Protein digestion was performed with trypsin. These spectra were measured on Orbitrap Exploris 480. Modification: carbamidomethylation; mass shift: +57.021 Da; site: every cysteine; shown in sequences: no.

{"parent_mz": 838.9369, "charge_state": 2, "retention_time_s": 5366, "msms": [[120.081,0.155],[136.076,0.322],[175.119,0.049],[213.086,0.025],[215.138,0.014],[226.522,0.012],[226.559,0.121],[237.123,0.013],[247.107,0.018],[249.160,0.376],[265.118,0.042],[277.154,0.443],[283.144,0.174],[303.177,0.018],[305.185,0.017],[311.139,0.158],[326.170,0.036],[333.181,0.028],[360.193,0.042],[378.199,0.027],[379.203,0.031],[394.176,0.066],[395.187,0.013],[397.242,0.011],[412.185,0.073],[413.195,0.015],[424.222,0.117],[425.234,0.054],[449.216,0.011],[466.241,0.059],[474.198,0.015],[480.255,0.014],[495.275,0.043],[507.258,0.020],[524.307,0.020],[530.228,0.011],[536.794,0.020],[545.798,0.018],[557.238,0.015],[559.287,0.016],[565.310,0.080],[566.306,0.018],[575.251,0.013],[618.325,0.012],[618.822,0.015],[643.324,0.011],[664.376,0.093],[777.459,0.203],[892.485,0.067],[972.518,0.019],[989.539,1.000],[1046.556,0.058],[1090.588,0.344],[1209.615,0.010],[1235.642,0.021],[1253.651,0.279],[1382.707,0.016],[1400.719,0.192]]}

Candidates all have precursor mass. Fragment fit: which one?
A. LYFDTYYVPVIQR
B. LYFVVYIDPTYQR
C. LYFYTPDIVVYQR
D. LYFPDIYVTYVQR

Choice C (LYFYTPDIVVYQR). Matching the b and y ions to the spectrum gives 6 for A, 7 for B, 15 for C and 7 for D.

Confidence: 99%
Peaks accounted for: immonium F 120.081; immonium Y 136.076; y1 175.119; internal-PD 213.086; internal-YT-28 237.123; internal-YT-18 247.107; a2 249.160; internal-YT 265.118; b2 277.154; internal-YF-28 283.144; y2 303.177; internal-YF 311.139; internal-PDI 326.170; internal-FYT-18 394.176; internal-FYT 412.185; b3 424.222; y3-17 449.216; y3 466.241; internal-YFY 474.198; y8^2+ 495.275; internal-PDIVV 524.307; y9-18^2+ 536.794; y9^2+ 545.798; y4 565.310; internal-YFYT 575.251; y10-18^2+ 618.325; y10-17^2+ 618.822; y5 664.376; y6 777.459; y7 892.485; y8-17 972.518; y8 989.539; y9 1090.588; y10-18 1235.642; y10 1253.651; y11-18 1382.707; y11 1400.719